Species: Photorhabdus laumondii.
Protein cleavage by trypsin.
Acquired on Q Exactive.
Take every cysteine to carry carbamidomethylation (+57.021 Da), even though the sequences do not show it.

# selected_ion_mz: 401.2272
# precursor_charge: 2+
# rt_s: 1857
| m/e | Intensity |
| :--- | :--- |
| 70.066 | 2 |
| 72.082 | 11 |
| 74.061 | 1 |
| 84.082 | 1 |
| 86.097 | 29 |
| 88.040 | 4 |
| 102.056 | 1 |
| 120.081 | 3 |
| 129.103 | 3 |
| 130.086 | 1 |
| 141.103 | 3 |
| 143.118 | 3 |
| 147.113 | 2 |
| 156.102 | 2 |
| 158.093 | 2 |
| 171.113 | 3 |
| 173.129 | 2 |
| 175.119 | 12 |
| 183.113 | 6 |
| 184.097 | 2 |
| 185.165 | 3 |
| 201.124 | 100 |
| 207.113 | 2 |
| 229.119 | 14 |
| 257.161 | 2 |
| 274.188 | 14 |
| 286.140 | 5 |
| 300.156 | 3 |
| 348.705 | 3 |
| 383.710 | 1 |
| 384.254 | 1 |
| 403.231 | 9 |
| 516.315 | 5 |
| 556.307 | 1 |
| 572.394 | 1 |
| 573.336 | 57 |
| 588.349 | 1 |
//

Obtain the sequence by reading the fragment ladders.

Precursor m/z 401.2272 at 2+ works out to 800.440 Da neutral mass.

Reading the y ions from the C-terminus, with water plus a proton (19.018) as the start:
y1 175.119: +156.101 = R
y2 274.188: +99.069 = V
y3 403.231: +129.043 = E
y4 516.315: +113.084 = L/I
y5 573.336: +57.021 = G
Intact peptide (MH+) less the final y ion: 228.11 = possibly D + L/I, or E + V, or M + P (order not shown)

b-ion series, N-terminus onward, starting at 1.007 (a proton):
b2 229.119: +228.112 = possibly D + L/I, or E + V, or M + P (order not shown)
b3 286.140: +57.021 = G

These singly charged ions give only part of the sequence: {228.112}GLEVR. I and L are not distinguished.

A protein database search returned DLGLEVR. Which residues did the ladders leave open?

DL weighs 228.111, for the gap of 228.112.
Calculated mass 800.439 Da; observed 800.440 Da.

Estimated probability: 0.99
Fragment assignments:
72.08 imm. V
86.10 imm. L/I
88.04 a1
102.06 imm. E
143.12 int(LG-28)
158.09 y1-17
171.11 int(LG)
175.12 y1
201.12 a2
229.12 b2
257.16 y2-17
274.19 y2
286.14 b3
300.16 int(GLE)
403.23 y3
516.32 y4
556.31 y5-17
573.34 y5